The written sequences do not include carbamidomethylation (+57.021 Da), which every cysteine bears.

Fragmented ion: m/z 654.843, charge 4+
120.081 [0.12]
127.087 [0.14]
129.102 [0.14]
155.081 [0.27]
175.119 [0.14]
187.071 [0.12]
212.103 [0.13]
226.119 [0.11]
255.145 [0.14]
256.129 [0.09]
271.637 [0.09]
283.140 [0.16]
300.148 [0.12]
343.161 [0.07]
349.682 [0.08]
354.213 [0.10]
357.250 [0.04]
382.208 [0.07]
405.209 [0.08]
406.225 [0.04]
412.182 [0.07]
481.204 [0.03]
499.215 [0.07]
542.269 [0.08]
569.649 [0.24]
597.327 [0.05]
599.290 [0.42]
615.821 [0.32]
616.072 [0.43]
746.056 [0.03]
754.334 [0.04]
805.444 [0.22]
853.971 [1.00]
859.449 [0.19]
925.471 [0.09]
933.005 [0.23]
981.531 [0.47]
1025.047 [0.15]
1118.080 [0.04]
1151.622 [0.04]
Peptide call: VGPGAGESPGTPPFRVIGELVGHTER (0.90)
Modified residues: none | Elemental formula: C115H182N34O36 | From protein: Gem-associated protein 5 (GEMIN5, Q8TEQ6) | Location: 41-66 | Organism: Homo sapiens | Precursor neutral mass: 2615.343 Da | Stretches of unproven order: V1-G2, P3-A5, G6-E7, G10-T11, P13-E19, T24-E25
Peak annotations: immonium F = 120.081, internal GP-CO = 127.087, a2 = 129.102, internal GP = 155.081, y1 = 175.119, internal GE = 187.071, internal GPG = 212.103, internal PGA = 226.119, internal PGT = 256.129, y4(2+) = 271.637, internal GPGA = 283.140, y5(2+) = 300.148, internal SPGT = 343.161, y6(2+) = 349.682, a5 = 354.213, b5 = 382.208, y3 = 405.209, y7(2+) = 406.225, internal PGAGE = 412.182, internal PGAGES = 499.215, y4 = 542.269, y15(3+) = 569.649, y5 = 599.290, y24(4+) = 615.821, y24(4+) 13C = 616.072, y14(2+) = 805.444, y15(2+) = 853.971, y17(2+) = 933.005, y18(2+) = 981.531, y19(2+) = 1025.047, y21(2+) = 1118.080

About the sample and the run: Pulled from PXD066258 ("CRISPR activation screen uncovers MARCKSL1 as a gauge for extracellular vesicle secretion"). Sample: Homo sapiens. The study asks how cells balance plasma membrane budding and late endosome fusion in extracellular vesicle release, following up a CRISPRa screen that identified MARCKSL1 as a regulator of CD63 surface display. These runs are gel bands from TurboID proximity biotinylation pull-downs used to find MARCKSL1 interaction partners in human cells. Proteins were subjected to digestion with trypsin. The fragments were produced by HCD.